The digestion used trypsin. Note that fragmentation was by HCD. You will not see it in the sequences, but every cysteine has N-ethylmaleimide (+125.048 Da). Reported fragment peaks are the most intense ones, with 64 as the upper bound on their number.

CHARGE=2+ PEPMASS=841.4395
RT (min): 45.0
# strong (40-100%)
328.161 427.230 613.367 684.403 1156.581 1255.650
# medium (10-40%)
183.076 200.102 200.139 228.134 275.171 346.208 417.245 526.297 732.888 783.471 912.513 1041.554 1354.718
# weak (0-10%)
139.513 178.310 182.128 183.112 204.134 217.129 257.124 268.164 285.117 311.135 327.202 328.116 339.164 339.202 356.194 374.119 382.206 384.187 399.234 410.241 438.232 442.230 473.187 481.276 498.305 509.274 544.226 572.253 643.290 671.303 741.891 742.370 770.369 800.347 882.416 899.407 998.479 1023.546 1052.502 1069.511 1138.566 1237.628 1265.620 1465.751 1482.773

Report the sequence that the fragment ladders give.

From precursor m/z 841.4395 and charge 2+, the neutral mass comes to 1680.864 Da.

y ladder as read from the C-terminus, with water plus a proton (19.018) as the base:
y2 204.134: +185.116 = a gap, perhaps G + K
y3 275.171: +71.037 = A
y4 346.208: +71.037 = A
y5 417.245: +71.037 = A
y7 613.367: +196.122 = a gap, perhaps P + V
y8 684.403: +71.036 = A
y9 783.471: +99.068 = V
y10 912.513: +129.042 = tentatively E
y11 1041.554: +129.041 = E
y12 1156.581: +115.027 = D
y13 1255.650: +99.069 = V
y14 1354.718: +99.068 = V
y15 1482.773: +128.055 = Q
Final y -> MH+: 199.10 = a gap, perhaps A + Q

b ions, from the N-terminus, starting at a proton (1.007):
b2 200.102: +199.095 = a gap, perhaps A + Q
b3 328.161: +128.059 = Q
b4 427.230: +99.069 = V
b5 526.297: +99.067 = V
b7 770.369: +244.072 = a gap, perhaps D + E, or M(+15.99) + P
b8 899.407: +129.038 = tentatively E
b9 998.479: +99.072 = V
b10 1069.511: +71.032 = A

That gives [gap 199.095]QVVDE[gap 129.038]VA[gap 196.122]AAA[gap 185.116]; these steps do not settle the rest.

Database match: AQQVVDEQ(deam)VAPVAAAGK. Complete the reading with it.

AQ weighs 199.096, for the gap of 199.095.
Q(deam) weighs 129.043, for the gap of 129.038.
PV weighs 196.121, for the gap of 196.122.
GK weighs 185.116, for the gap of 185.116.
Peptide mass: 1680.868 Da (calculated).

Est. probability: 0.99
Fragment assignments:
m/z 183.076: b2-17
m/z 200.102: b2
m/z 200.139: int(QV-28)
m/z 204.134: y2
m/z 228.134: int(QV)
m/z 257.124: int(QQ)
m/z 268.164: int(VAP)
m/z 275.171: y3
m/z 311.135: b3-17
m/z 327.202: int(QVV)
m/z 328.161: b3
m/z 339.202: int(APVA)
m/z 346.208: y4
m/z 356.194: int(QQV)
m/z 374.119: int(DEQ(deam))
m/z 399.234: a4
m/z 410.241: int(PVAAA)
m/z 417.245: y5
m/z 427.230: b4
m/z 442.230: int(QVVD)
m/z 473.187: int(VDEQ(deam))
m/z 498.305: a5
m/z 509.274: b5-17
m/z 526.297: b5
m/z 613.367: y7
m/z 684.403: y8
m/z 732.888: y15-18^2+
m/z 741.891: y15^2+
m/z 742.370: a7
m/z 770.369: b7
m/z 783.471: y9
m/z 899.407: b8
m/z 912.513: y10
m/z 998.479: b9
m/z 1023.546: y11-18
m/z 1041.554: y11
m/z 1069.511: b10
m/z 1138.566: y12-18
m/z 1156.581: y12
m/z 1255.650: y13
m/z 1354.718: y14
m/z 1465.751: y15-17
m/z 1482.773: y15